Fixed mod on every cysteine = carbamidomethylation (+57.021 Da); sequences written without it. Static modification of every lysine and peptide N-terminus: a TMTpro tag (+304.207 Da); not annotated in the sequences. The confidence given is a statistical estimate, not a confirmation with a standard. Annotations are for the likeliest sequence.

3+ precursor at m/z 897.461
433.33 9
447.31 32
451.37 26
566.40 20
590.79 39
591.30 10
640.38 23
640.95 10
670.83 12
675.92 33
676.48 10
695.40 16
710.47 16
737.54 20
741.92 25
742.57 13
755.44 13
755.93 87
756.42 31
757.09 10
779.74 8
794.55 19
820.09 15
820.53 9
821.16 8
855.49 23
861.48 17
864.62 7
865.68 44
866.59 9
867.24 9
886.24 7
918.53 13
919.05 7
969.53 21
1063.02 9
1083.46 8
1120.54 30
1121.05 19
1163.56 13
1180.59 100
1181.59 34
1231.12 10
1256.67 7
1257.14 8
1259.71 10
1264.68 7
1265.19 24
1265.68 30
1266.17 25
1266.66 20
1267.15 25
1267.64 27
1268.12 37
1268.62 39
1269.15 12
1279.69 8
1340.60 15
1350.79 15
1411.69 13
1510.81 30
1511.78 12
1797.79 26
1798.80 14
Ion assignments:
mz,ion
451.37,y1 +K
566.40,y2 +D
695.40,y3 +E
855.49,y4 +C
969.53,y5 +N
1083.46,y6 +N
1180.59,y7 +P
590.79,y7^2
1340.60,y8 +C
670.83,y8^2
1411.69,y9 +A
1797.79,y12 +PCE
737.54,b1 +K
794.55,b2 +G
447.31,b3^2 +V
1279.69,b6 +PCE
640.38,b6^2
1350.79,b7 +A
675.92,b7^2
1510.81,b8 +C
755.93,b8^2
861.48,b10^2 +PN
918.53,b11^2 +N
1063.02,b13^2 +CE
1120.54,b14^2 +D
433.33,y1-H2O
1163.56,y7-NH3
865.68,a3
1181.59,y7+i
1511.78,b8+i
1798.80,y12+i
Proposed peptide: KGVPCEACPNNCEDK, 0.99
Modified residues: only the fixed ones | Elemental formula: C93[13C]21H187N25[15N]6O36S3 | Monoisotopic mass: 2689.3444 Da | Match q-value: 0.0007

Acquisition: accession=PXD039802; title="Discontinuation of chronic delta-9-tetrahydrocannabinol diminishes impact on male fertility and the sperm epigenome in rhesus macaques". The material is from Macaca mulatta. Sample details: run type: fraction series; material: seminal fluid; mixed conditions: pre-THC, moderate THC, heavy THC and post-discontinuation samples plus pooled reference. Digestion of the proteins employed trypsin. Acquisition was done on Orbitrap Fusion. Fragment masses are of low resolution, good to about 0.5 m/z.